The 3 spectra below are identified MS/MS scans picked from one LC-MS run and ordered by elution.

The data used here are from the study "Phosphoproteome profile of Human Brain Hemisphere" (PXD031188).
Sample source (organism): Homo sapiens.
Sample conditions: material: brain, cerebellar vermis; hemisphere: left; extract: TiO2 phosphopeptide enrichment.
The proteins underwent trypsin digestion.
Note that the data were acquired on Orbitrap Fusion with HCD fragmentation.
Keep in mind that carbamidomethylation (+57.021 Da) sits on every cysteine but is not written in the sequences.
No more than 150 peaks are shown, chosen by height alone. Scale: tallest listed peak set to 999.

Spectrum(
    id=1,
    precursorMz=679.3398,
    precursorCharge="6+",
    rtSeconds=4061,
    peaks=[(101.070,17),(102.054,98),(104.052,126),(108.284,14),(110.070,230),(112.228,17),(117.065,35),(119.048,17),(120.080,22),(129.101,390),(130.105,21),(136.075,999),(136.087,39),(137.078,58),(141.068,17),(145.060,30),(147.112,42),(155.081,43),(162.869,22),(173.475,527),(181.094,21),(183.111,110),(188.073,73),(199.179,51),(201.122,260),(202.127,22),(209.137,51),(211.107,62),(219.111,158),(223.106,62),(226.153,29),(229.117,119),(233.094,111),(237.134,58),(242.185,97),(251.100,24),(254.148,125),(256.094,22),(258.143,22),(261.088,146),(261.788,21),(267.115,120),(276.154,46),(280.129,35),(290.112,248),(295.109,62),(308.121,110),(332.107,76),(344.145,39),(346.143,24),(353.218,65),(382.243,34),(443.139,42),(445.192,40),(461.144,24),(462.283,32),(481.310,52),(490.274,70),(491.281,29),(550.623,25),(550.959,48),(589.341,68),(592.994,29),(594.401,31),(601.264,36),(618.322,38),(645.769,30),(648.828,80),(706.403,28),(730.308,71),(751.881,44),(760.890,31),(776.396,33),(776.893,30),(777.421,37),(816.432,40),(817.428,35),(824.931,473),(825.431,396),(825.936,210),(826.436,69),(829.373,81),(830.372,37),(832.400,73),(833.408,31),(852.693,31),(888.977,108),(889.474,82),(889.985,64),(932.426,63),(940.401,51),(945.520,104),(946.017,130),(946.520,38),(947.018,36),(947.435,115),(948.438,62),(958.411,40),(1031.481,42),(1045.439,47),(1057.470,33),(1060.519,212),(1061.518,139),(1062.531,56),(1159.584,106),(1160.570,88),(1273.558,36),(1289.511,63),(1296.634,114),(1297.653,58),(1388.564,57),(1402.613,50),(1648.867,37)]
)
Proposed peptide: GSYMEVEDNRSQVETDDLILKPGVVHVIDVDRGEEK (confidence 0.90)
Cleavages seen: 15 of 35 | Protein: Aquaporin-4 (AQP4, P55087) | Neutral mass: 4069.995 Da
Identified fragments: y1 (147.112), y2 (276.154), y5 (618.322), y7 (832.400), y8 (947.435), y9 (1060.519), y10 (1159.584), y11 (1296.634), y11^2 (648.828), y14^2 (776.396), y15 (1648.867), y15^2 (824.931), y16^2 (888.977), y16^3 (592.994), y17^2 (945.520), y22^3 (816.432), b2 (145.060), b3 (308.121), y1-H2O (129.101), y2-H2O (258.143), y4-NH3 (445.192), b3-H2O (290.112), a2 (117.065), a3 (280.129), internal-PG (155.081), internal-EV-CO (201.122), internal-VH-CO (209.137), internal-EV-H2O (211.107), internal-SY-CO (223.106), internal-KP (226.153), internal-EV (229.117), internal-ME-CO (233.094), internal-VH (237.134), internal-LK (242.185), internal-SY (251.100), internal-PGV (254.148), internal-ME (261.088), internal-YM-CO (267.115), internal-YM (295.109), internal-TDD (332.107), internal-VED (344.145), internal-PGVV (353.218), internal-KPGV (382.243), internal-PGVVH (490.274), internal-PGVVHV (589.341), immonium Q (101.070), immonium E (102.054), immonium M (104.052), immonium H (110.070), immonium Y (136.075), y1-H2O iso1 (130.105), immonium Y iso1 (137.078), internal-EV-CO iso1 (202.127), internal-PGVVH iso1 (491.281), y14^2 iso1 (776.893), y15^2 iso1 (825.431), y15^2 iso2 (825.936), y15^2 iso3 (826.436), y7 iso1 (833.408), y16^2 iso1 (889.474), y17^2 iso1 (946.017), y17^2 iso2 (946.520), y17^2 iso3 (947.018), y8 iso1 (948.438), y9 iso1 (1061.518), y9 iso2 (1062.531)

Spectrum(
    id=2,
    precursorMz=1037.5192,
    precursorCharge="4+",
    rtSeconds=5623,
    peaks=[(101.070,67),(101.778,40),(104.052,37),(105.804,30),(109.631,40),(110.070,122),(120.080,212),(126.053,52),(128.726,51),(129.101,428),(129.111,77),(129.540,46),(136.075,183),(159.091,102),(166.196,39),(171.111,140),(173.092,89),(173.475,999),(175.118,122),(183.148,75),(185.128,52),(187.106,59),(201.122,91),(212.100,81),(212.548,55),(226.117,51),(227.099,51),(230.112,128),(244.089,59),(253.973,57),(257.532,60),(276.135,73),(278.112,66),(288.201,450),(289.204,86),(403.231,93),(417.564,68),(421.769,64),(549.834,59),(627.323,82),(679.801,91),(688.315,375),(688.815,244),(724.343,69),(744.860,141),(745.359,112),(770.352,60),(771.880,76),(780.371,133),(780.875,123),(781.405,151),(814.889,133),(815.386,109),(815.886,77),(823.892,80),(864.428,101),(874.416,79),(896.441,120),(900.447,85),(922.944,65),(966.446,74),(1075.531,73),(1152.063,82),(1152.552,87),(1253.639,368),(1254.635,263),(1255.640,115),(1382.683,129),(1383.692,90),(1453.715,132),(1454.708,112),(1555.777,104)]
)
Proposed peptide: VKVENHYDFQDIASVVALTQTYATAEPFIDSKYDIR (confidence 0.90)
Cleavages seen: 13 of 35 | Protein: Synapsin-2 (SYN2, Q92777) | Neutral mass: 4146.048 Da
Identified fragments: y1 (175.118), y2 (288.201), y3 (403.231), y6 (781.405), y7 (896.441), y10 (1253.639), y10^2 (627.323), y11 (1382.683), y12 (1453.715), y20^2 (1152.063), b11^2 (688.315), b12^2 (744.860), b13^2 (780.371), b14^2 (823.892), b16^2 (922.944), b11-NH3^2 (679.801), b14-H2O^2 (814.889), b15-H2O^2 (864.428), internal-VA (171.111), internal-AT (173.092), internal-IA (185.128), internal-SV (187.106), internal-TQ-H2O (212.100), internal-EP (227.099), internal-TQ (230.112), internal-EN (244.089), internal-FQ (276.135), immonium Q (101.070), immonium H (110.070), immonium F (120.080), immonium R (129.111), immonium Y (136.075), y2 iso1 (289.204), b11^2 iso1 (688.815), b12^2 iso1 (745.359), b13^2 iso1 (780.875), b14-H2O^2 iso1 (815.386), b14-H2O^2 iso2 (815.886), y10 iso1 (1254.635), y10 iso2 (1255.640), y11 iso1 (1383.692), y12 iso1 (1454.708)

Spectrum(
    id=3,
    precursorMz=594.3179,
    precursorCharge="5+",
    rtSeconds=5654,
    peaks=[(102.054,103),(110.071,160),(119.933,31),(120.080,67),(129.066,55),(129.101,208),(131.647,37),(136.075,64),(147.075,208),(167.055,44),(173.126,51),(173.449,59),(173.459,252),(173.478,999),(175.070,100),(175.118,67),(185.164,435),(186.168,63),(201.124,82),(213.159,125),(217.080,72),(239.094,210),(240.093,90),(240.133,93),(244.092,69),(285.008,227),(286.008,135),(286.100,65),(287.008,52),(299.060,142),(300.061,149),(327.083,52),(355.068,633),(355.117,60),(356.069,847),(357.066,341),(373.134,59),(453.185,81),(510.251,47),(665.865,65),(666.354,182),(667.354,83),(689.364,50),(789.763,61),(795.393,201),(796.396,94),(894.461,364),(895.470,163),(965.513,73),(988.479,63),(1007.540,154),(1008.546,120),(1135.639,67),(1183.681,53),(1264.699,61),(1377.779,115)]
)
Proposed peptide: VLSSSEISVHWEHVLEKIVESYQIR (confidence 0.90)
Cleavages seen: 10 of 24 | Protein: Contactin-1 (CNTN1, Q12860) | Neutral mass: 2966.553 Da
Identified fragments: y1 (175.118), y5 (666.354), y6 (795.393), y7 (894.461), y8 (1007.540), y9 (1135.639), y10 (1264.699), y11 (1377.779), y16^3 (689.364), b2 (213.159), a2 (185.164), internal-HWE (453.185), immonium E (102.054), immonium H (110.071), immonium Y (136.075), a2 iso1 (186.168), y5 iso1 (667.354), y6 iso1 (796.396), y7 iso1 (895.470), y8 iso1 (1008.546)